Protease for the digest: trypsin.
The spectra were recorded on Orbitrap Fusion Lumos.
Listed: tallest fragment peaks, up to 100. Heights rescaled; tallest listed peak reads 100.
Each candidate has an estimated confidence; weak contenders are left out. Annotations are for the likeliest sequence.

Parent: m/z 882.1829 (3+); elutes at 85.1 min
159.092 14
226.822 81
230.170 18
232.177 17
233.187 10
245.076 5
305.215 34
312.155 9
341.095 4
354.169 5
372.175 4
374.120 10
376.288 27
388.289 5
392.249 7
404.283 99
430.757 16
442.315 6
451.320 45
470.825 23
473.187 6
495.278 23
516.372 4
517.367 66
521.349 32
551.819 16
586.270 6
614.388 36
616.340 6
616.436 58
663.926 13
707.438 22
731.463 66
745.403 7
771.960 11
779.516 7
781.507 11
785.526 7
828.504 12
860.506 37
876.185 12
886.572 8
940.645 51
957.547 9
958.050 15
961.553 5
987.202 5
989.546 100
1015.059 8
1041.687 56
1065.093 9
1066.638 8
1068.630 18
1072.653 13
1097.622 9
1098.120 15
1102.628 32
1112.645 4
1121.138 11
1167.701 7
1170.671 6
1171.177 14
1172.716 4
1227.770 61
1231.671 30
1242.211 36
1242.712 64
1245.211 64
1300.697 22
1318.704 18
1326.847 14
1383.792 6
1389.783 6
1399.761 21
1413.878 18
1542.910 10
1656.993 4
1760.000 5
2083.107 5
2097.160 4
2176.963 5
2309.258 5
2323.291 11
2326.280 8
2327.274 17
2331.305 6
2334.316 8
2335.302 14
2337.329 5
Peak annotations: 451.320 y1; 442.315 y2^2; 940.645 y3; 470.825 y3^2; 1041.687 y4; 521.349 y4^2; 1227.770 y5; 614.388 y5^2; 1326.847 y6; 663.926 y6^2; 1413.878 y7; 707.438 y7^2; 1542.910 y8; 771.960 y8^2; 828.504 y9^2; 957.547 y11^2; 1015.059 y12^2; 1121.138 y14^2; 404.283 b1; 517.367 b2; 616.436 b3; 731.463 b4; 860.506 b5; 989.546 b6; 1102.628 b7; 1231.671 b8; 1318.704 b9; 1097.622 b14^2; 1300.697 b9-H2O; 1399.761 b10-H2O; 376.288 a1; 961.553 a6; 876.185 precursor-H2O^3; 245.076 int(DE); 372.175 int(EEL); 374.120 int(DEE); 473.187 int(VDEE); 159.092 imm W; 305.215 tag ion; 958.050 y11^2 13C; 1098.120 b14^2 13C
Call: (tmtpro)-VIVDEELESVWTGK(tmtpro)K(tmtpro), firm
Modified residues: a TMTpro tag on the N-terminus, a TMTpro tag on K14 and a TMTpro tag on K15 | Theoretical neutral mass: 2643.5305 Da | Intensity explained: 64% | Cleavages seen: 14 of 14 | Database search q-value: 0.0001